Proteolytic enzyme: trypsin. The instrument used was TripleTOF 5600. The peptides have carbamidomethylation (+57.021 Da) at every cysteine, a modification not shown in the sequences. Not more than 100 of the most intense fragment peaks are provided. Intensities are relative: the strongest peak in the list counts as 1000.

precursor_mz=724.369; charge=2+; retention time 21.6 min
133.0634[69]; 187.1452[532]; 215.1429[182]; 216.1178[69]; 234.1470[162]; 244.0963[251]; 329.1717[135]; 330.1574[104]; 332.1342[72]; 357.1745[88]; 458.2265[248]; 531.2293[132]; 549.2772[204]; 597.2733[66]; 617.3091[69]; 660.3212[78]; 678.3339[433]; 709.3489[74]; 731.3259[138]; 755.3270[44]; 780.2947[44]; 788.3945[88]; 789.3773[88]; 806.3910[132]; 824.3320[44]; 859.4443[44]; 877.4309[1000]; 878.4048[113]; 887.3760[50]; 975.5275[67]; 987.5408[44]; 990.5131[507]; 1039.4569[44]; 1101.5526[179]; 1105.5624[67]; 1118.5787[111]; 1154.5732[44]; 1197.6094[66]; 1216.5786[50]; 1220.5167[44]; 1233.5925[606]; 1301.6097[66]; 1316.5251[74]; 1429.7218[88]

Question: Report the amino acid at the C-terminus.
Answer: Lysine, symbol K.

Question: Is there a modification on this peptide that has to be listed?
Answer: The answer is no.

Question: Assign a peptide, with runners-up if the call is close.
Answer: TIDQIAQESDLSK [99%]

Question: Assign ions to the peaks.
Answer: 187.15 is a2 | 215.14 is b2 | 234.15 is y2 | 244.10 is internal DQ | 330.16 is b3 | 357.17 is internal IDQ | 458.23 is b4 | 549.28 is y5 | 617.31 is y11(2+) | 660.32 is y6-H2O | 678.33 is y6 | 788.39 is y7-H2O | 789.38 is y7-NH3 | 806.39 is y7 | 859.44 is y8-H2O | 877.43 is y8 | 990.51 is y9 | 1101.55 is y10-NH3 | 1118.58 is y10 | 1216.58 is y11-NH3 | 1233.59 is y11 | 1301.61 is b12

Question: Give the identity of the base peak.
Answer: m/z 877.4309: y8, the last 8 residues (AQESDLSK), charge 1+.

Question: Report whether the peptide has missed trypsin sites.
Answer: Missed sites: 0.

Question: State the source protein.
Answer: Proprotein convertase, P (Fjoh_0798, A5FLU4), residues 169 to 181.

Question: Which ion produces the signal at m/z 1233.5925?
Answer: What appears at m/z 1233.5925 is y11, namely the last 11 residues (DQIAQESDLSK), charge 1+.